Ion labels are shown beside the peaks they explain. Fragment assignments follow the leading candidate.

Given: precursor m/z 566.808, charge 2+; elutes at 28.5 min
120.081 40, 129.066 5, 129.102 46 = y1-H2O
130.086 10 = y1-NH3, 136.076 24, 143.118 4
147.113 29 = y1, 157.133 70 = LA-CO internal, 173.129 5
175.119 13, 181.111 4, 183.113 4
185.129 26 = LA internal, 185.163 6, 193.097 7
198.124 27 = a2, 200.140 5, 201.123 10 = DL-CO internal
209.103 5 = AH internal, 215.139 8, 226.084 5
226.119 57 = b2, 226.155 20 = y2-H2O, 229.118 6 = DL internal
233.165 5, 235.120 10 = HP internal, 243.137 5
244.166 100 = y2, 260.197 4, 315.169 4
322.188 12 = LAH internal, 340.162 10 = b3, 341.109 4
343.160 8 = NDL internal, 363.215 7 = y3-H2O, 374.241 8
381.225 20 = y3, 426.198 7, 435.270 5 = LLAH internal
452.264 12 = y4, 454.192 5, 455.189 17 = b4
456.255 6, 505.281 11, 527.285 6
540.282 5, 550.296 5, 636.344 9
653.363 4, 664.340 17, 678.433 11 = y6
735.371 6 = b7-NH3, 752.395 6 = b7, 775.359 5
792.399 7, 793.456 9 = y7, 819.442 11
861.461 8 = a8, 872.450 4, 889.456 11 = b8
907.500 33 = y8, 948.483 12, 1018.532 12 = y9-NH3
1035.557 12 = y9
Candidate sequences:
1. PQNDLLAHPK | very high
Elemental formula: C50H81N15O15 | Monoisotopic mass: 1131.6037 Da | Bond coverage: 8 of 9 | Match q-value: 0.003 | Peptide ends: one end was not made by the enzyme | Stretches of unproven order: none

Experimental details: Protein cleavage by trypsin. Data were collected with HCD fragmentation on Q Exactive HF.